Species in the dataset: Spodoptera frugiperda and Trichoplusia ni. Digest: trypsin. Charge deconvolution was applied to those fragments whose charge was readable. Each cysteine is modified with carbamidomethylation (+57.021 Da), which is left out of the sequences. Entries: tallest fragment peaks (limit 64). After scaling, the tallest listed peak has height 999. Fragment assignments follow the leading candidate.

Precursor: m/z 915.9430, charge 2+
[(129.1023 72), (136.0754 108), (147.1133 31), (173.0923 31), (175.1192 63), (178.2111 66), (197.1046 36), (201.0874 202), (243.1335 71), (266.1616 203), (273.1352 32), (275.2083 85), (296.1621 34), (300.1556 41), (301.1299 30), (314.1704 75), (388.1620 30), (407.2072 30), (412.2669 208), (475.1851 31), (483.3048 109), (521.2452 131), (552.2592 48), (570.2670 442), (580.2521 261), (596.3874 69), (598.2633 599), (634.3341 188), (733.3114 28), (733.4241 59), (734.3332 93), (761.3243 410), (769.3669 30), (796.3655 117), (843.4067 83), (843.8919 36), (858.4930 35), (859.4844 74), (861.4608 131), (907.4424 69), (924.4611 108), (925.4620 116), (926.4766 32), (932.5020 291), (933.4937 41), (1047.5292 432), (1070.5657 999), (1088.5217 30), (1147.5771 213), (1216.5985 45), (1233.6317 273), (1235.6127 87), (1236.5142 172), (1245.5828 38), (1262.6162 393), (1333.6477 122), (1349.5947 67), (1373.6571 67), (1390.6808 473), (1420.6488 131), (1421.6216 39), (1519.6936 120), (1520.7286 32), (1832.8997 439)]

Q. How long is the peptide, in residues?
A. Length: 15 residues.

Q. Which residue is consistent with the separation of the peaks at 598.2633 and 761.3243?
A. The spacing of 163.0610 matches tyrosine (Y), whose residue mass is 163.0633.

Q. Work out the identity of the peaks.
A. {"y1+": 147.1133, "y2+": 275.2083, "y3+": 412.2669, "y4+": 483.3048, "y5+": 596.3874, "y7+": 858.4930, "y9+": 1070.5657, "y10+": 1233.6317, "b5+": 598.2633, "b6+": 761.3243, "y1-H2O+": 129.1023, "y10-NH3+": 1216.5985, "b5-H2O+": 580.2521, "a5+": 570.2670, "DLA internal": 300.1556, "YSH internal": 388.1620, "PDFD internal": 475.1851, "Imm-Y": 136.0754}

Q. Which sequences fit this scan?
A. [Gln->pyro-Glu]-QVYSHYPDFDLAHKK
P(correct): 99%
Next best: none found

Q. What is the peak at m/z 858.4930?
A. The peak at m/z 858.4930 comes from y7+, that is, the last 7 residues (FDLAHKK), charge 1+.

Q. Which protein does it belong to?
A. Protein DEK (LOC118277058, A0A9R0DFS1, Spodoptera frugiperda), residues 620 to 634 (other genes whose proteins hold it: 2).

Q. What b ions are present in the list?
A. b5 and b6.

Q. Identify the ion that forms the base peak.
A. m/z 1070.5657 = y9+; the last 9 residues (PDFDLAHKK), charge 1+.